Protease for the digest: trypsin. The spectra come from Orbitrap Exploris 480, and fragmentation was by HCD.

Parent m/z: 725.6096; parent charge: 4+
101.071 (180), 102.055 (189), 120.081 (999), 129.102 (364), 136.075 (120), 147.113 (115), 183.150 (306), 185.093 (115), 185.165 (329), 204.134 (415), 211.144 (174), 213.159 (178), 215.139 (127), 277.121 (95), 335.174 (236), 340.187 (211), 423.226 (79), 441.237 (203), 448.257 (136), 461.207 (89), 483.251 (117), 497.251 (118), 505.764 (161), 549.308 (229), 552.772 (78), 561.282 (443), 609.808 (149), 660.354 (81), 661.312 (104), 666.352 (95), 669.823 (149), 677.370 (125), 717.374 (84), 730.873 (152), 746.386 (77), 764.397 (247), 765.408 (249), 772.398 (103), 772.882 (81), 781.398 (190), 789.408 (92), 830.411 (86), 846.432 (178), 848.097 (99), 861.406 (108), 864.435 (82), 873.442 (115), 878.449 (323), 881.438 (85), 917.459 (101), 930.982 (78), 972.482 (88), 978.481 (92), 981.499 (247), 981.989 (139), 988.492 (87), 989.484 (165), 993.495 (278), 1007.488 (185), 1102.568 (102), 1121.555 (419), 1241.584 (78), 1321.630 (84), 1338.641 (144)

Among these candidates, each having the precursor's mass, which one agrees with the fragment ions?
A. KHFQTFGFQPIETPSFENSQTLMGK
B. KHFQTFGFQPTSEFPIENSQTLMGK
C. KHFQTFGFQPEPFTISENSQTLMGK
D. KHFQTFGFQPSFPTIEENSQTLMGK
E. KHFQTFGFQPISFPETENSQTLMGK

A (KHFQTFGFQPIETPSFENSQTLMGK). Matched b and y ions per candidate: 23 for A, 16 for B, 16 for C, 16 for D and 17 for E.

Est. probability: 99%
Marked peaks: {"101.071": "Q immonium", "102.055": "E immonium", "120.081": "F immonium", "129.102": "y1-H2O", "147.113": "y1", "183.150": "int. PI-CO", "185.093": "int. PS", "204.134": "y2", "211.144": "int. PI", "215.139": "int. TL", "277.121": "int. FE", "335.174": "y3", "340.187": "int. PIE", "441.237": "int. PIET", "448.257": "y4", "461.207": "int. PSFE", "497.251": "b8++", "549.308": "y5", "552.772": "b9-NH3++", "561.282": "b9++", "609.808": "b10++", "661.312": "y12-NH3++", "666.352": "b11++", "669.823": "y12++", "677.370": "y6", "730.873": "b12++", "746.386": "y7-H2O", "764.397": "y7", "772.398": "b13-H2O++", "772.882": "b13-NH3++", "781.398": "b13++", "789.408": "b6", "846.432": "b7", "861.406": "y8-NH3", "864.435": "b15-H2O++", "873.442": "b15++", "878.449": "y8", "881.438": "y16-NH3++", "989.484": "y9-H2O", "993.495": "b8", "1007.488": "y9", "1121.555": "b9", "1241.584": "y11", "1321.630": "y12-NH3", "1338.641": "y12"}